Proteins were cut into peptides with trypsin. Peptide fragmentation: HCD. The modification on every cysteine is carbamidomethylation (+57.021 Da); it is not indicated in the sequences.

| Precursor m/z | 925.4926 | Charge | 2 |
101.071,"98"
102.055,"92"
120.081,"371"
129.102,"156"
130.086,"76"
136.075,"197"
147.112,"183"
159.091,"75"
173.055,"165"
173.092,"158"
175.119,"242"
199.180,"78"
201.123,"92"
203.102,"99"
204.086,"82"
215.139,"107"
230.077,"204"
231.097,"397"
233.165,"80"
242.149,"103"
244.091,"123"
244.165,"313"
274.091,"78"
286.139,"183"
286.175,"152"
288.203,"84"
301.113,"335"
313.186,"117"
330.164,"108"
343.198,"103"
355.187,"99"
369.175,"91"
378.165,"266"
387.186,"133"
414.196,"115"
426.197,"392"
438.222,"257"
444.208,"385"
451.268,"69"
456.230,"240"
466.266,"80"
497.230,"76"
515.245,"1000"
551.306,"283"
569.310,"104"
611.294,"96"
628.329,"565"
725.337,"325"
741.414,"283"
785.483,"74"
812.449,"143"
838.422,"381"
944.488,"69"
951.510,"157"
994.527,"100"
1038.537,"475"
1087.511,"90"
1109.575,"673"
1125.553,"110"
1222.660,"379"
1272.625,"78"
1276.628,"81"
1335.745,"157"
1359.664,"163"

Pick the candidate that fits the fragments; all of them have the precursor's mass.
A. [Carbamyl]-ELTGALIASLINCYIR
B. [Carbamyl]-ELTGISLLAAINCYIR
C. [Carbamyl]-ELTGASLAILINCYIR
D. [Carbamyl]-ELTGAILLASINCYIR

[Carbamyl]-ELTGALIASLINCYIR (A).

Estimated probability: 99%
Assignments: 175.119 (y1), 288.203 (y2), 451.268 (y3), 611.294 (y4), 725.337 (y5), 838.422 (y6), 951.510 (y7), 1038.537 (y8), 1109.575 (y9), 1222.660 (y10), 1335.745 (y11), 173.055 (b1), 286.139 (b2), 387.186 (b3), 444.208 (b4), 515.245 (b5), 628.329 (b6), 741.414 (b7), 812.449 (b8), 369.175 (b3-18), 426.197 (b4-18), 497.230 (b5-18), 201.123 (internal SL), 215.139 (internal LT), 242.149 (internal GAL), 343.198 (internal LTGA), 102.055 (immonium E), 136.075 (immonium Y)